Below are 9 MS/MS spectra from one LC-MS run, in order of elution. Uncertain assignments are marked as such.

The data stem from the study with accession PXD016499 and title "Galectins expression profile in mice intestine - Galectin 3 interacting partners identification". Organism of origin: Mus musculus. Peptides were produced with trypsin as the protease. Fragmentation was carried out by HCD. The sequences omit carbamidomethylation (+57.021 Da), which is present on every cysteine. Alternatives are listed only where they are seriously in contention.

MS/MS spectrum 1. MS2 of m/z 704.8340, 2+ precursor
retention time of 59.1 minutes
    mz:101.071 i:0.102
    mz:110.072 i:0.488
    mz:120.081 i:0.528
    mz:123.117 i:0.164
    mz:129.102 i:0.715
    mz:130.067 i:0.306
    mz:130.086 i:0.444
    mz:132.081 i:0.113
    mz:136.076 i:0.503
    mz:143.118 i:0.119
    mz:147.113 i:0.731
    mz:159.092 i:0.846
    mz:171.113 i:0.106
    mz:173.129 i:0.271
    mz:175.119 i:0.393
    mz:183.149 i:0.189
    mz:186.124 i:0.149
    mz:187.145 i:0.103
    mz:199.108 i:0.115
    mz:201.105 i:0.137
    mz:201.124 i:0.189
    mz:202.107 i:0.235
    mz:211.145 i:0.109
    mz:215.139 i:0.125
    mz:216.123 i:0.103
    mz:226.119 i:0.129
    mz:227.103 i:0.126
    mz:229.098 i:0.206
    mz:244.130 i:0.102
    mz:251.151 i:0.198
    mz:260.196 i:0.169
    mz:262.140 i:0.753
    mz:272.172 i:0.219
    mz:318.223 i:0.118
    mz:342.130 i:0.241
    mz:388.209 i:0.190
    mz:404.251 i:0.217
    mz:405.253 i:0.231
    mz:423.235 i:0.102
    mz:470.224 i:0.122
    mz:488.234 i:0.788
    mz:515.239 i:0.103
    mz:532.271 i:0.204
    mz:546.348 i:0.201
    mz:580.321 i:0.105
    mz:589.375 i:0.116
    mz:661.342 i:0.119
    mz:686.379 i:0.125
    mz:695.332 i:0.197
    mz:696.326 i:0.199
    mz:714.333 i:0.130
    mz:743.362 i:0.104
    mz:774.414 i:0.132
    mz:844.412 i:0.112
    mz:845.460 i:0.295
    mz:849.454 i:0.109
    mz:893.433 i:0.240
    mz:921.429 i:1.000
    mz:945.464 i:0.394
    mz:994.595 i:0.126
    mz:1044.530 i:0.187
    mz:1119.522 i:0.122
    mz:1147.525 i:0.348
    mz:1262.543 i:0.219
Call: [Delta:H(2)C(2)]-MAFRYPEPEDK
Estimated probability: 0.85
Lower-ranked matches: none in contention
Bond coverage: 6 of 10; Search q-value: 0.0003; Organism: Mus musculus
Marked peaks: 147.113 [y1]; 262.140 [y2]; 488.234 [y4]; 714.333 [y6]; 229.098 [b2]; 532.271 [b4]; 695.332 [b5]; 921.429 [b7]; 1147.525 [b9]; 1262.543 [b10]; 129.102 [y1-H2O]; 130.086 [y1-NH3]; 244.130 [y2-H2O]; 470.224 [y4-H2O]; 515.239 [b4-NH3]; 130.067 [a1]; 201.105 [a2]; 893.433 [a7]; 1119.522 [a9]; 199.108 [internal-PE-CO]; 227.103 [internal-PE]; 342.130 [internal-PED]; 120.081 [imm F]; 136.076 [imm Y]

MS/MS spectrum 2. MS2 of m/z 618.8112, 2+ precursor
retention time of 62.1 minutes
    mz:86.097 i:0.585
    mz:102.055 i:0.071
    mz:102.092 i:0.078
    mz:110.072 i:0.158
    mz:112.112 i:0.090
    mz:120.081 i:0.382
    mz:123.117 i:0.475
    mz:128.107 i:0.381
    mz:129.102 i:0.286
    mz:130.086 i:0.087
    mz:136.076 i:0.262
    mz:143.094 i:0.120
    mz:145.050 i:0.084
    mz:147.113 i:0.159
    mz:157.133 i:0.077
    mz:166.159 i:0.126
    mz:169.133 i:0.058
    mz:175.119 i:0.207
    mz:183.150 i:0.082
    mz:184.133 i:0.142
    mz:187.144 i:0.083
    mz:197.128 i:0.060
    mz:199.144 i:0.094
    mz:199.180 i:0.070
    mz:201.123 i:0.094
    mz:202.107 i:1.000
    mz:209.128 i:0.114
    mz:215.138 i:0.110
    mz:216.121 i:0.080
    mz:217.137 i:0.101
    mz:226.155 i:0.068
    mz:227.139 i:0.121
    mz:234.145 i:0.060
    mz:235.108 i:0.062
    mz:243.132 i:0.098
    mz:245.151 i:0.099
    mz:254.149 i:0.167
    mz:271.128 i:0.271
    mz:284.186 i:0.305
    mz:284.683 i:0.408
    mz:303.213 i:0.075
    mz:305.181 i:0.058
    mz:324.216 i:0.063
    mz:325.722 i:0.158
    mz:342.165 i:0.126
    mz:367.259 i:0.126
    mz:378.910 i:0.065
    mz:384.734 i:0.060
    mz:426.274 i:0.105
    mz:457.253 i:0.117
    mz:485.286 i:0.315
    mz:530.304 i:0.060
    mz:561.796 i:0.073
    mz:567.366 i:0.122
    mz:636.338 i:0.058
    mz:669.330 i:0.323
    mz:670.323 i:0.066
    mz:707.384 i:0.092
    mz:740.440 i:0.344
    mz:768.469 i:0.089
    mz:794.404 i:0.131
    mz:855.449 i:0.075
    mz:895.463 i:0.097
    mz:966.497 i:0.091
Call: [Acetyl]-IDATSASMLASK
Estimated probability: 0.70
Lower-ranked matches: none in contention
Marked peaks: 147.113 [y1]; 234.145 [y2]; 305.181 [y3]; 636.338 [y6]; 707.384 [y7]; 794.404 [y8]; 895.463 [y9]; 966.497 [y10]; 271.128 [b2]; 342.165 [b3]; 129.102 [y1-H2O]; 130.086 [y1-NH3]; 128.107 [a1]; 243.132 [a2]; 86.097 [imm L/I]

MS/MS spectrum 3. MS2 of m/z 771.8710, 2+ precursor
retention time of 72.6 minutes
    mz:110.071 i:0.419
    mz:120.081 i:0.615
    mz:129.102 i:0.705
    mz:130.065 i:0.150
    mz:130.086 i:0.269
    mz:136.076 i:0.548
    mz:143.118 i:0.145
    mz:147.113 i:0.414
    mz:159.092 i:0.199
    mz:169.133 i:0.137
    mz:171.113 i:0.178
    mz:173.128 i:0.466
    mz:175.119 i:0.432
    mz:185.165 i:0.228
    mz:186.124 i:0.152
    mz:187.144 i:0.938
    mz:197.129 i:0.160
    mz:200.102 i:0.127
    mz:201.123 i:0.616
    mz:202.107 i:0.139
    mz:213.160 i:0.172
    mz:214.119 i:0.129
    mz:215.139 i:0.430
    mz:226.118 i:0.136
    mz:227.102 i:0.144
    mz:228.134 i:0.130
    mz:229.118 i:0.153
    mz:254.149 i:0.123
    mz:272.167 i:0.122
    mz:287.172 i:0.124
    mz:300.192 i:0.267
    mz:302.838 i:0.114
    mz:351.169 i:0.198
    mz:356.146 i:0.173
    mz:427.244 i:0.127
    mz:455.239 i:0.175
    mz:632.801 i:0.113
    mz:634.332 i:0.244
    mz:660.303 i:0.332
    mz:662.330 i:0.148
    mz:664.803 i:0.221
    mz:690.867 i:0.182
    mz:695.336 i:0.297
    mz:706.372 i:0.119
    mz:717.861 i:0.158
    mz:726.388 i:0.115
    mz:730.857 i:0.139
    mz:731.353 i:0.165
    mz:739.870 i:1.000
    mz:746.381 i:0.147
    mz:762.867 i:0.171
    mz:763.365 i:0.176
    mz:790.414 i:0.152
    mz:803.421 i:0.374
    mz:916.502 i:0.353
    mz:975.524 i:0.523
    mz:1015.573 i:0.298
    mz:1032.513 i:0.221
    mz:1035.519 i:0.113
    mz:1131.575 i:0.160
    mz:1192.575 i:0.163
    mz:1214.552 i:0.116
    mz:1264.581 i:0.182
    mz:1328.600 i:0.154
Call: TLNDELEIIEGM[Oxidation]K plus a sodium ion in place of a proton (+21.982 Da), site not determined
Estimated probability: 0.40
Lower-ranked matches: none in contention
Marked peaks: 147.113 [y1]; 351.169 [y3]; 706.372 [y6]; 1214.552 [y10]; 1328.600 [y11]; 664.803 [y11²⁺]; 215.139 [b2]; 1192.575 [b10]; 129.102 [y1-H2O]; 130.086 [y1-NH3]; 287.172 [y3-CH4SO]; 632.801 [y11-CH4SO²⁺]; 197.129 [b2-H2O]; 187.144 [a2]; 739.870 [parent-CH4SO²⁺]; 762.867 [parent-H2O²⁺]; 763.365 [parent-NH3²⁺]

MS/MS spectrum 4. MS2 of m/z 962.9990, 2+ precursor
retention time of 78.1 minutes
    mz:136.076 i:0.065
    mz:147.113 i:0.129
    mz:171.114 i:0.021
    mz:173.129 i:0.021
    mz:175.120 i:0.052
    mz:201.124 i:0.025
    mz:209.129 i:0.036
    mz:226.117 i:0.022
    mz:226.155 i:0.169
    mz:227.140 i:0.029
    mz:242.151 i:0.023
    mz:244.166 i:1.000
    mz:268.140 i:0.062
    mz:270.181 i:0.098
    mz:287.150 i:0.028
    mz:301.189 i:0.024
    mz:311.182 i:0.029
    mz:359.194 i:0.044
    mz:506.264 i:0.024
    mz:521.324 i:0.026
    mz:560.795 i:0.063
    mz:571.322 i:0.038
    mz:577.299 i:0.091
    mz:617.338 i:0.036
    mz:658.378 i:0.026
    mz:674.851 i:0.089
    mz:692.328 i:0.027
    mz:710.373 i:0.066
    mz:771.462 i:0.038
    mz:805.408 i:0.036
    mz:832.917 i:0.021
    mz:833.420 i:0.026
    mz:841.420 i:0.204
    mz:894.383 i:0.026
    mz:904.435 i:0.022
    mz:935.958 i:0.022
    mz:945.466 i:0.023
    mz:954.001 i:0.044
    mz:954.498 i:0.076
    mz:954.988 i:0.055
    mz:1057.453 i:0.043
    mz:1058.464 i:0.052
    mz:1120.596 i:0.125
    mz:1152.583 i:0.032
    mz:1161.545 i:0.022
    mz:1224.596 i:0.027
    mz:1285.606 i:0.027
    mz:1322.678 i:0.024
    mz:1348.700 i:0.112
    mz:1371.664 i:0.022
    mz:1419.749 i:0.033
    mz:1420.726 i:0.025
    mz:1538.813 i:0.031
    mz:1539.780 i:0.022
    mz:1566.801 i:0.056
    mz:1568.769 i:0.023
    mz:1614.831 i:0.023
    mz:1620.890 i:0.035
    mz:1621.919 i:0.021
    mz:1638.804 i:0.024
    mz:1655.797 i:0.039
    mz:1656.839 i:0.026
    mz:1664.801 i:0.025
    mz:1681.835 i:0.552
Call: [Delta:H(2)C(2)]-QRPIHLSFDIDAFDPK
Estimated probability: 0.90
Lower-ranked matches: none in contention
Bond coverage: 11 of 15; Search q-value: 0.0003; Organism: Mus musculus
Marked peaks: 147.113 [y1]; 244.166 [y2]; 359.194 [y3]; 506.264 [y4]; 577.299 [y5]; 692.328 [y6]; 805.408 [y7]; 1614.831 [y14]; 311.182 [b2]; 521.324 [b4]; 658.378 [b5]; 771.462 [b6]; 1120.596 [b9]; 560.795 [b9²⁺]; 617.338 [b10²⁺]; 1348.700 [b11]; 674.851 [b11²⁺]; 1419.749 [b12]; 710.373 [b12²⁺]; 1566.801 [b13]; 1681.835 [b14]; 841.420 [b14²⁺]; 226.155 [y2-H2O]; 227.140 [y2-NH3]; 1664.801 [b14-NH3]; 832.917 [b14-NH3²⁺]; 1538.813 [a13]; 954.001 [parent-H2O²⁺]; 954.498 [parent-NH3²⁺]; 173.129 [internal-LS-CO]; 201.124 [internal-LS]; 833.420 [b14-NH3²⁺ 13C]

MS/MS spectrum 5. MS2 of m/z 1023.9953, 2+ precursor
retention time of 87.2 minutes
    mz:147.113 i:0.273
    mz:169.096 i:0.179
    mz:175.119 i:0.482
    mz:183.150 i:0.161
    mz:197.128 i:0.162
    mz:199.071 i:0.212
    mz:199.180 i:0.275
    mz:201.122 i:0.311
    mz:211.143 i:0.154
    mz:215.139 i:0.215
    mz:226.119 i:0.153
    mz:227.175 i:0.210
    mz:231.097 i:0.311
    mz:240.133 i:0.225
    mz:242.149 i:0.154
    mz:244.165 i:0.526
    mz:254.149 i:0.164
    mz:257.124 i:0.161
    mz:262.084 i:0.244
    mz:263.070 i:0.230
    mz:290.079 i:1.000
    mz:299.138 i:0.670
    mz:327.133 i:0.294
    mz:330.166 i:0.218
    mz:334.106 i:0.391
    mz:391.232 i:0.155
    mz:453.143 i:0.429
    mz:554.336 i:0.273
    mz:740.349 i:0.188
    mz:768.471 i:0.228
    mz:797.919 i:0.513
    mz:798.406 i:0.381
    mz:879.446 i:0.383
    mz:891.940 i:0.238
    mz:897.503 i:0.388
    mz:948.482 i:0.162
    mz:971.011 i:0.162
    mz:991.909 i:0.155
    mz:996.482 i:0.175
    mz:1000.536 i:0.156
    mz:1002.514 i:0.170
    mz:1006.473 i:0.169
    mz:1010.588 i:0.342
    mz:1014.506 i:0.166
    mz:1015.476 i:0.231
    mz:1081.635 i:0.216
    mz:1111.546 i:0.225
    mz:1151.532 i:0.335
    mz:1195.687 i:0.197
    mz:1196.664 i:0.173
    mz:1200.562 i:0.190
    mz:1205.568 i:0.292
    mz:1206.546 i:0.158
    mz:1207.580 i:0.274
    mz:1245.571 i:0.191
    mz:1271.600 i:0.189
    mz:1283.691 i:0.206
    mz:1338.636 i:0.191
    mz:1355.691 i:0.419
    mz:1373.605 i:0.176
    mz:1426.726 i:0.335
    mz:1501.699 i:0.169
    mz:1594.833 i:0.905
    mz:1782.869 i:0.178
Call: CEYPAACNALETLLIH[Oxidation]R
Estimated probability: 0.70
Lower-ranked matches: none in contention
Marked peaks: 175.119 [y1]; 554.336 [y4]; 768.471 [y6]; 897.503 [y7]; 1010.588 [y8]; 1081.635 [y9]; 1195.687 [y10]; 1355.691 [y11]; 1426.726 [y12]; 1594.833 [y14]; 797.919 [y14²⁺]; 879.446 [y15²⁺]; 290.079 [b2]; 453.143 [b3]; 262.084 [a2]; 1015.476 [parent-NH3²⁺]; 240.133 [internal-PAA]

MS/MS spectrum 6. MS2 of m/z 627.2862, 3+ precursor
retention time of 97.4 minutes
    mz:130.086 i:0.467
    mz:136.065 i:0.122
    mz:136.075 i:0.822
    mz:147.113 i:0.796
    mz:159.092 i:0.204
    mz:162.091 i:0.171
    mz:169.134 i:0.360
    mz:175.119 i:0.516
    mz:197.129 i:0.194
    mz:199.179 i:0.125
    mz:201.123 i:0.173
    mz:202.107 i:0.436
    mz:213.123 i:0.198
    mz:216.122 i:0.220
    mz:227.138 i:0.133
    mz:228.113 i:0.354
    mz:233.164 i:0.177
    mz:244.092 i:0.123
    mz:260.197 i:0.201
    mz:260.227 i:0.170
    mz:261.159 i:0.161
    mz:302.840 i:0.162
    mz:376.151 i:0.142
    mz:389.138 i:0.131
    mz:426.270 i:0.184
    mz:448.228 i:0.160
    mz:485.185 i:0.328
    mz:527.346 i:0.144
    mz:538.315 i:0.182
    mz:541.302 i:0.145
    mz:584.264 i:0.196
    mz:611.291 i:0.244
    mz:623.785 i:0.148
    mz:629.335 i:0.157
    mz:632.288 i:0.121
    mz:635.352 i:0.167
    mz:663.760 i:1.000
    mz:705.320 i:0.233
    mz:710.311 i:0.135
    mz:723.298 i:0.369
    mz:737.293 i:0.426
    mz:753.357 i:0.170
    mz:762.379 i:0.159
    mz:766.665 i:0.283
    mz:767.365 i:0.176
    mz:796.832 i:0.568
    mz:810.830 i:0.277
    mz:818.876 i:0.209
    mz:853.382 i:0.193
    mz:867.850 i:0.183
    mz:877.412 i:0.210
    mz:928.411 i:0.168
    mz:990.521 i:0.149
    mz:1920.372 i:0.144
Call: GGENIYPAELEDFFLK + a calcium ion in place of two protons (+37.947 Da) (site open)
Estimated probability: 0.40
Lower-ranked matches: none in contention
Marked peaks: 147.113 [y1]; 260.197 [y2]; 623.785 [y10²⁺]; 705.320 [y11²⁺]; 818.876 [y13²⁺]; 244.092 [b3]; 130.086 [y1-NH3]; 753.357 [y12-NH3²⁺]; 136.075 [imm Y]

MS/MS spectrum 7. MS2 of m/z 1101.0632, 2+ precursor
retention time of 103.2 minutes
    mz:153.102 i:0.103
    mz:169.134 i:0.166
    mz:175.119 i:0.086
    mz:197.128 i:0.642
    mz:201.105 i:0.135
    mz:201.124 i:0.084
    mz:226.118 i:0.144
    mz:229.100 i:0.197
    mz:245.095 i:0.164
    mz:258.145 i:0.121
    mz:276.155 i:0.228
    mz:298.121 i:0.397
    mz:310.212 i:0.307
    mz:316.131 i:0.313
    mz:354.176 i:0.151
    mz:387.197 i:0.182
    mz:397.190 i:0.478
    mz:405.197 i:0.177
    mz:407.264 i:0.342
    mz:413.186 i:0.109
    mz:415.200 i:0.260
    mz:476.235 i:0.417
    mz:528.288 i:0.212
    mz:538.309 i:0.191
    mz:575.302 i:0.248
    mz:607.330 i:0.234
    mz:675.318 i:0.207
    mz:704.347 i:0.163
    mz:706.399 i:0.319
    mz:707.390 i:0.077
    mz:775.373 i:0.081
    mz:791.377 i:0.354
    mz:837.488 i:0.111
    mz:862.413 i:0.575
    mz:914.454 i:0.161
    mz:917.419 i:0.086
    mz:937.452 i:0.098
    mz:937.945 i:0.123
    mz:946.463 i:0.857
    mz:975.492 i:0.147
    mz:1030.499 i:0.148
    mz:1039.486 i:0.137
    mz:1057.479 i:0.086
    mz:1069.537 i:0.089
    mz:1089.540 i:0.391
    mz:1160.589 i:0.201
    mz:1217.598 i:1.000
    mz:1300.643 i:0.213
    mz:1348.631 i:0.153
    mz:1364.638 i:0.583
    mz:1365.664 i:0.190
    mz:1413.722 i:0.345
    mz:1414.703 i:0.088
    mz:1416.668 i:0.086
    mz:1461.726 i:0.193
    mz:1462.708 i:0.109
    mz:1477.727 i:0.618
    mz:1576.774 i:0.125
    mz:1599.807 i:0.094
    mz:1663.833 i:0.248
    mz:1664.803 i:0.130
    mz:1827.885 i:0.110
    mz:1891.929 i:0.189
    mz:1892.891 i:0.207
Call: [Delta:H(2)C(2)]-LGIPMSVLM[Oxidation]GANIASEVAEEK
Estimated probability: 0.75
Lower-ranked matches: none in contention
Marked peaks: 276.155 [y2]; 405.197 [y3]; 476.235 [y4]; 575.302 [y5]; 704.347 [y6]; 791.377 [y7]; 862.413 [y8]; 975.492 [y9]; 1089.540 [y10]; 1160.589 [y11]; 1217.598 [y12]; 1364.638 [y13]; 1477.727 [y14]; 1576.774 [y15]; 1663.833 [y16]; 1891.929 [y18]; 946.463 [y18²⁺]; 197.128 [b2]; 310.212 [b3]; 407.264 [b4]; 538.309 [b5]; 837.488 [b8]; 258.145 [y2-H2O]; 1300.643 [y13-CH4SO]; 1413.722 [y14-CH4SO]; 937.452 [y18-H2O²⁺]; 937.945 [y18-NH3²⁺]; 607.330 [b6-H2O]; 706.399 [b7-H2O]; 169.134 [a2]; 201.105 [internal-PM-CO]; 229.100 [internal-PM]; 298.121 [internal-PMS-H2O]; 316.131 [internal-PMS]; 415.200 [internal-PMSV]; 528.288 [internal-PMSVL]; 675.318 [internal-PMSVLM[Oxidation]]

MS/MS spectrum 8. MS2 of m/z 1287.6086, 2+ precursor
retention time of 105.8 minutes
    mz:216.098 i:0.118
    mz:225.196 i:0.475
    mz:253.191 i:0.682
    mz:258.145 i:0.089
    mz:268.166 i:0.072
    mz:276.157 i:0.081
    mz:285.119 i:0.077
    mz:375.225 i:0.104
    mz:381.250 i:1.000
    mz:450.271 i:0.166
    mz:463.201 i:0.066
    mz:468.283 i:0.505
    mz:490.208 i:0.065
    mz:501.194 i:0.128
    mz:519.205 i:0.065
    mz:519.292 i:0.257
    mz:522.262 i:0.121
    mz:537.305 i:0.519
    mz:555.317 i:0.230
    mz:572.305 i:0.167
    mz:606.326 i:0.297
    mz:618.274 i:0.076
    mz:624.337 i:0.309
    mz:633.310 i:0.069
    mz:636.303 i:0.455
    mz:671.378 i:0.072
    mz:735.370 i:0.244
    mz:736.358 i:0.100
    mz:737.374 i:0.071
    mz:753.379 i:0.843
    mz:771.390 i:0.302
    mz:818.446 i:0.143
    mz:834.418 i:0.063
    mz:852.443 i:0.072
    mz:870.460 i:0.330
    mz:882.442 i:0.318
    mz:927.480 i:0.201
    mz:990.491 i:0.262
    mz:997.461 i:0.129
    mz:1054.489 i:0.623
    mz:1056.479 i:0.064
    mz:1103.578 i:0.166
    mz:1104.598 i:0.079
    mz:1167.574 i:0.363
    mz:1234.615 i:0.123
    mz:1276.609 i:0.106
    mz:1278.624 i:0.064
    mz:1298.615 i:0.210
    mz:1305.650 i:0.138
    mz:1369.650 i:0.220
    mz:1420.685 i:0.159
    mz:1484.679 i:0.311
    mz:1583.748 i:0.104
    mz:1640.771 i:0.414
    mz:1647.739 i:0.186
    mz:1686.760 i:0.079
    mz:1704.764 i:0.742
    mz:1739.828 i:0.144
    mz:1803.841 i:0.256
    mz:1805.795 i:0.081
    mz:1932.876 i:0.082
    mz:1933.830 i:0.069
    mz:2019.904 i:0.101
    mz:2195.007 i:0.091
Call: [Delta:H(2)C(2)]-ILQSSSEVGYDAMLGDFVNM[Oxidation]VEK
Estimated probability: 0.90
Lower-ranked matches: none in contention
Bond coverage: 20 of 22; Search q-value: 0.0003; Organism: Mus musculus
Marked peaks: 276.157 [y2]; 375.225 [y3]; 522.262 [y4]; 636.303 [y5]; 735.370 [y6]; 882.442 [y7]; 997.461 [y8]; 1054.489 [y9]; 1167.574 [y10]; 1298.615 [y11]; 1369.650 [y12]; 1484.679 [y13]; 1647.739 [y14]; 1704.764 [y15]; 1803.841 [y16]; 1932.876 [y17]; 2019.904 [y18]; 253.191 [b2]; 381.250 [b3]; 468.283 [b4]; 555.317 [b5]; 771.390 [b7]; 870.460 [b8]; 927.480 [b9]; 1276.609 [b12]; 258.145 [y2-H2O]; 572.305 [y5-CH4SO]; 671.378 [y6-CH4SO]; 818.446 [y7-CH4SO]; 990.491 [y9-CH4SO]; 1103.578 [y10-CH4SO]; 1234.615 [y11-CH4SO]; 1305.650 [y12-CH4SO]; 1420.685 [y13-CH4SO]; 1583.748 [y14-CH4SO]; 1640.771 [y15-CH4SO]; 1686.760 [y15-H2O]; 1739.828 [y16-CH4SO]; 450.271 [b4-H2O]; 537.305 [b5-H2O]; 624.337 [b6-H2O]; 753.379 [b7-H2O]; 852.443 [b8-H2O]; 225.196 [a2]; 216.098 [internal-QS]

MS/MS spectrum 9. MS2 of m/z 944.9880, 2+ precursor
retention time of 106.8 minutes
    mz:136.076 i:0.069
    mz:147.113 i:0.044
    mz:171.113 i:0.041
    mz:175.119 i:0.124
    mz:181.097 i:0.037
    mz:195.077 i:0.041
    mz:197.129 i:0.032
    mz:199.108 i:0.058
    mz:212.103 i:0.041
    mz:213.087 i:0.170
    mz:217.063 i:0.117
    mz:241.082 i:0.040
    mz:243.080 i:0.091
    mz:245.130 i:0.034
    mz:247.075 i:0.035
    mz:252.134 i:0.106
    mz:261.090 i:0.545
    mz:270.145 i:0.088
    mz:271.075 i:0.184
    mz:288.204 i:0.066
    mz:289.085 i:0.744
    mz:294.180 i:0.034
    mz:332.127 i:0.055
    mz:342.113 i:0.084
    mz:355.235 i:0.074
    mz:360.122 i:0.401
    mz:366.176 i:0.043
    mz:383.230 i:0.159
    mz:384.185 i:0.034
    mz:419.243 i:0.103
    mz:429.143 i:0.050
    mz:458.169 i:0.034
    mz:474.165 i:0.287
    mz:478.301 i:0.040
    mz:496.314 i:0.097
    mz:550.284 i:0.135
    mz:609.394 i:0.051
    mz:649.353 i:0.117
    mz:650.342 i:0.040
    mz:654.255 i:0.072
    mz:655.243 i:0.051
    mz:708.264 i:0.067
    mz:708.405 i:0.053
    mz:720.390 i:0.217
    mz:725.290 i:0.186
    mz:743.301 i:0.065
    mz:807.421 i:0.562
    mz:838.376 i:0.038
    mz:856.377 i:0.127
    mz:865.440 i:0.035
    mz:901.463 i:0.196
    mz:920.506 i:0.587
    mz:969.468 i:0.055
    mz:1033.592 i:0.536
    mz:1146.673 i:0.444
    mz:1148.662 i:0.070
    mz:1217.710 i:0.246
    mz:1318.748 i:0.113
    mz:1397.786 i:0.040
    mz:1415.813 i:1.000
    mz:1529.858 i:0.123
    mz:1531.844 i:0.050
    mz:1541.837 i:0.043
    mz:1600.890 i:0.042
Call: [Acetyl]-DMANPTALLLSAVMMLR
Estimated probability: 0.45
Lower-ranked matches: none in contention
Marked peaks: 175.119 [y1]; 288.204 [y2]; 419.243 [y3]; 550.284 [y4]; 649.353 [y5]; 720.390 [y6]; 807.421 [y7]; 920.506 [y8]; 1033.592 [y9]; 1146.673 [y10]; 1217.710 [y11]; 1318.748 [y12]; 1415.813 [y13]; 708.405 [y13²⁺]; 1529.858 [y14]; 1600.890 [y15]; 289.085 [b2]; 360.122 [b3]; 474.165 [b4]; 743.301 [b7]; 969.468 [b9]; 271.075 [b2-H2O]; 342.113 [b3-H2O]; 654.255 [b6-H2O]; 655.243 [b6-NH3]; 725.290 [b7-H2O]; 838.376 [b8-H2O]; 261.090 [a2]; 332.127 [a3]; 171.113 [internal-AV]; 181.097 [internal-PT-H2O]; 199.108 [internal-PT]; 212.103 [internal-NP]; 245.130 [internal-ML]; 252.134 [internal-PTA-H2O]; 270.145 [internal-PTA]; 383.230 [internal-PTAL]; 384.185 [internal-ANPT]; 496.314 [internal-PTALL]; 609.394 [internal-PTALLL]